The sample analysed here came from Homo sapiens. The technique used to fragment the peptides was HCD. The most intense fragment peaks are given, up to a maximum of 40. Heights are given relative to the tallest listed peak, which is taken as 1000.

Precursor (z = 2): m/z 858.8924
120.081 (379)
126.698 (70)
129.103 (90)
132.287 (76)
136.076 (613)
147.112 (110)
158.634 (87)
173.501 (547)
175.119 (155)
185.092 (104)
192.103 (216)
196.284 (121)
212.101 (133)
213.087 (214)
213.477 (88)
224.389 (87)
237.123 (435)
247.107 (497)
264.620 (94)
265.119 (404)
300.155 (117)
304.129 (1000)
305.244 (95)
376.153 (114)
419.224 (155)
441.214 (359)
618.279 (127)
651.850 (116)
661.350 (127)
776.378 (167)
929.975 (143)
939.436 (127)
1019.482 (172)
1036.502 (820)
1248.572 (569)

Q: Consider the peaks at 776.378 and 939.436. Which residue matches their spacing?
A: Delta = 163.058; match: tyrosine (Y) (residue mass 163.063).

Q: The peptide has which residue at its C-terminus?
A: It is lysine (K).

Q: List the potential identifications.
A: YTGFPDPYDELNTGK
Certainty: 99%

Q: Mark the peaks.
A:
  147.112 y1
  419.224 y4
  661.350 y6
  776.378 y7
  939.436 y8
  1036.502 y9
  1248.572 y11
  265.119 b2
  129.103 y1-H2O
  247.107 b2-H2O
  304.129 b3-H2O
  237.123 a2
  185.092 int PD-CO
  213.087 int PD
  618.279 int PYDEL
  120.081 F immonium
  136.076 Y immonium

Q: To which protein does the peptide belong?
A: Myoferlin (MYOF, Q9NZM1), residues 513 to 527.